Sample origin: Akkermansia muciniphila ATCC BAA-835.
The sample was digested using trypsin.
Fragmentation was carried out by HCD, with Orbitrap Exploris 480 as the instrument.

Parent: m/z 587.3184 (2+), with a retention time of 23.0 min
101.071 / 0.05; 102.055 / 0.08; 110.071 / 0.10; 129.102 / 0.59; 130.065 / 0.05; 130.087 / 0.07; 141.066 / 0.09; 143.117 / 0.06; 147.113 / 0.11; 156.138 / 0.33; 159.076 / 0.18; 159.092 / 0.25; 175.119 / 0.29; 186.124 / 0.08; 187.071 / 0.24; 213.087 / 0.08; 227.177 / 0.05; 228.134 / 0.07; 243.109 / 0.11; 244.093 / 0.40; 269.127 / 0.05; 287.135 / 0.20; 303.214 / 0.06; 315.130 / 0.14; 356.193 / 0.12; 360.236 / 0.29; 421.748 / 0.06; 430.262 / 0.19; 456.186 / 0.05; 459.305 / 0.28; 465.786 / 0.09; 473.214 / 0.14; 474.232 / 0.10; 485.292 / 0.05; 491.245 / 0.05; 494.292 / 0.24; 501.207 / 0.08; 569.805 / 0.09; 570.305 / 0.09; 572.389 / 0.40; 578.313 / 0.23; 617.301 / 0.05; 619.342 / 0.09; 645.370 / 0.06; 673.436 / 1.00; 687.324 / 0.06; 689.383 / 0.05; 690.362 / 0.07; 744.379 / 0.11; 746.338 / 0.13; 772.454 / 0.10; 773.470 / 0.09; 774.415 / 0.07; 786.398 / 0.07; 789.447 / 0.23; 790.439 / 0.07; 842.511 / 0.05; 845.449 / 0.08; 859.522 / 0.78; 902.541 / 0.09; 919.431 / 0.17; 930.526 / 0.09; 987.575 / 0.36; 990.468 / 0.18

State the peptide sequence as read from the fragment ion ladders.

With a charge of 2+, the precursor at m/z 587.3184 amounts to 1172.622 Da as a neutral molecule.

Reading from the C-terminal end, the y series starts at water plus a proton (19.018):
y1 175.119: +156.101 = R
y2 303.214: +128.095 = K
y3 360.236: +57.022 = G
y4 459.305: +99.069 = V
y5 572.389: +113.084 = L/I
y6 673.436: +101.047 = T
y7 859.522: +186.086 = W
y? 987.575: +128.053 = perhaps Q, or A + G (order unknown)
Last y ion to whole peptide (MH+): 186.05 = perhaps A + D, or E + G (order unknown)

b series read N-terminus first; origin at a proton (1.007):
b? 187.071: +186.064 = perhaps W, or A + D, or E + G (order unknown)
b? 244.093: +57.022 = G
b? 315.130: +71.037 = A
b? 501.207: +186.077 = W

Putting the steps together: {186.064}GAWTLVGKR. This is not a full sequence. L is written for L/I.

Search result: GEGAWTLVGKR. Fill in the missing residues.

- GE: calculated 186.064, observed 186.064
Its calculated mass is 1172.630 Da, and the precursor gives 1172.622.

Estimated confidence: very likely, 90%
Annotated peaks: y1 175.119 | y2 303.214 | y3 360.236 | y4 459.305 | y5 572.389 | y6 673.436 | y7 859.522 | y7^2 430.262 | y9 987.575 | y9^2 494.292 | b2 187.071 | b3 244.093 | b4 315.130 | b5 501.207 | y7-NH3^2 421.748 | a2 159.076 | a4 287.135 | a5 473.214 | parent-H2O^2 578.313 | internal-GK 186.124 | imm. E 102.055 | imm. W 159.092
Probable co-eluting peptide: KMEEVEIIGIKDTQK/3 at m/z 587.66, with y1 147.113 | y4 491.245 | b5 617.301 | y5 619.342 | b6 746.338 | y7 789.447